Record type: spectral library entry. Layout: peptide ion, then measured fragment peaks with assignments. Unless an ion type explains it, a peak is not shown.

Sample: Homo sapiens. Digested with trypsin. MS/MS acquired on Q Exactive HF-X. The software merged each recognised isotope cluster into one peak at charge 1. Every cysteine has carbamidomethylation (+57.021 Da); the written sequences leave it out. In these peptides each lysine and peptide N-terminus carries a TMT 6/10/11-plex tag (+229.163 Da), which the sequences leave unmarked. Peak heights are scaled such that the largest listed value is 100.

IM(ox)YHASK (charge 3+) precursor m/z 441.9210
110.071 100 imm(H)
136.076 31 imm(Y)
181.108 2 internal HA-CO
209.103 5 internal HA
230.170 60 cleaved tag
315.259 32 a1
343.254 65 b1
376.276 26 y1
426.291 26 b2-CH4SO
463.308 43 y2
490.290 19 b2
516.334 3 y3-H2O
534.345 49 y3
589.355 38 b3-CH4SO
625.358 9 a3
653.353 10 b3
671.404 12 y4
726.413 8 b4-CH4SO
Probability correct: 0.99